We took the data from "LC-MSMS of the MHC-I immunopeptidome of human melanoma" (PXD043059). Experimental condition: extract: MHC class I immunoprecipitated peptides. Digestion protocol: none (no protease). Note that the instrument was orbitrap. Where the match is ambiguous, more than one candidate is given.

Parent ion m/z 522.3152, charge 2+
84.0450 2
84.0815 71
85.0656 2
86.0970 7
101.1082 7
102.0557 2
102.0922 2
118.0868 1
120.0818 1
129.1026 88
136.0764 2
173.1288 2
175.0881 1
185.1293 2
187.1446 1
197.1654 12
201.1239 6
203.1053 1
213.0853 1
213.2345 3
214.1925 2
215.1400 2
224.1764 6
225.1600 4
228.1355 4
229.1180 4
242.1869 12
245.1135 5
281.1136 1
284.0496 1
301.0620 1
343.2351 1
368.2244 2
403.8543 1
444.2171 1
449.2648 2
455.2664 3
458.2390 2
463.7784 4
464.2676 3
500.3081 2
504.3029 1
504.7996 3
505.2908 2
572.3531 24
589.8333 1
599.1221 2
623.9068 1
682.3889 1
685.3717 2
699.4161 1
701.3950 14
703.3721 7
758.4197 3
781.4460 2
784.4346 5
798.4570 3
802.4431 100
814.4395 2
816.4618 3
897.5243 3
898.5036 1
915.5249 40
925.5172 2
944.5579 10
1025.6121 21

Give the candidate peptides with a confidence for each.
KLTEARVQV, 99%

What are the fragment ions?
ion	m/z
imm(E-H2O)	84.0450
imm(K-NH3)	84.0815
imm(L/I)	86.0970
a1	101.1082
imm(E)	102.0557
y1	118.0868
int. LT-CO	187.1446
a2	214.1925
int. LT	215.1400
b2-H2O	224.1764
b2-NH3	225.1600
y2-H2O	228.1355
y2-NH3	229.1180
b2	242.1869
b3	343.2351
y8-H2O^2	449.2648
b8-NH3^2	455.2664
int. TEAR	458.2390
b8^2	463.7784
y5	572.3531
b6-NH3	682.3889
b6	699.4161
y6	701.3950
y7-H2O	784.4346
y7	802.4431
y8-H2O	897.5243
y8-NH3	898.5036
y8	915.5249

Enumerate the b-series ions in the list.
b2, b3, b6 and b8.